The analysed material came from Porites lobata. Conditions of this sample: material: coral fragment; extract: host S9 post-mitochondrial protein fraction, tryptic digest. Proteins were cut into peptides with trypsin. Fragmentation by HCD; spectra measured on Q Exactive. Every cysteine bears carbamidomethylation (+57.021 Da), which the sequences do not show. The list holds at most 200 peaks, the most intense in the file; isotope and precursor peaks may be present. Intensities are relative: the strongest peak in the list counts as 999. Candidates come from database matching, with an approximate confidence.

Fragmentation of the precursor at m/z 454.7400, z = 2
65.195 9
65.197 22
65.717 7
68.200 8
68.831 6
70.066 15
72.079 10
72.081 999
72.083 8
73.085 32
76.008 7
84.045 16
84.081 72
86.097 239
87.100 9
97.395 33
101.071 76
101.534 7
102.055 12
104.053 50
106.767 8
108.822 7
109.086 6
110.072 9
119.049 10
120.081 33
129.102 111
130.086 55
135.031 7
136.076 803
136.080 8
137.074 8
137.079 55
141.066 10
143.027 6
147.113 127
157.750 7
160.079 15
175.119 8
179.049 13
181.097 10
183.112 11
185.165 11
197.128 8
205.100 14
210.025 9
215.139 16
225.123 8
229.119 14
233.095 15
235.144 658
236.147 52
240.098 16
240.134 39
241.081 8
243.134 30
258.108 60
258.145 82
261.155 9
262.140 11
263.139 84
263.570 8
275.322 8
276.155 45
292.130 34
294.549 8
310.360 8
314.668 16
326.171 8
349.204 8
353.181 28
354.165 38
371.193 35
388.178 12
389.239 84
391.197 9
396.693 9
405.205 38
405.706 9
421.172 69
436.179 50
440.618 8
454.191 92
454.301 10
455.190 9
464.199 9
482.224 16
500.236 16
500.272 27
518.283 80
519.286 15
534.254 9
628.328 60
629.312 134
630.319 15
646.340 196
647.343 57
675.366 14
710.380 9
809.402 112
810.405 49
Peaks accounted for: 147.113 [y1 +K] | 276.155 [y2 +E] | 389.239 [y3 +L] | 518.283 [y4 +E] | 646.340 [y6 +GA] | 809.402 [y7 +Y] | 405.205 [y7++] | 263.139 [b2 +VY] | 391.197 [b4 +GA] | 129.102 [y1-H2O] | 130.086 [y1-NH3] | 258.145 [y2-H2O] | 500.272 [y4-H2O] | 628.328 [y6-H2O] | 629.312 [y6-NH3] | 314.668 [y6-H2O++] | 396.693 [y7-NH3++] | 235.144 [a2] | 215.139 [int. EL-CO] | 225.123 [int. EL-H2O] | 240.098 [int. GAE-H2O] | 243.134 [int. EL] | 258.108 [int. GAE] | 292.130 [int. YGA] | 371.193 [int. GAEL] | 421.172 [int. YGAE] | 72.081 [imm. V] | 84.045 [imm. E-H2O] | 84.081 [imm. K-NH3] | 86.097 [imm. L/I] | 102.055 [imm. E] | 136.076 [imm. Y] | 73.085 [imm. V iso1] | 87.100 [imm. L/I iso1] | 137.079 [imm. Y iso1] | 236.147 [a2 iso1] | 405.706 [y7++ iso1] | 519.286 [y4 iso1] | 630.319 [y6-NH3 iso1] | 647.343 [y6 iso1] | 810.405 [y7 iso1]
Assignment: VYGAELEK 99%
Elemental formula: C41H65N9O14
Calculated mass: 907.4651 Da
Error: +0.4 ppm
Share of listed intensity explained: 83%
From protein: C2 domain-containing protein (PLOB_00025466, A0ABN8NP15)
Taxon: Porites lobata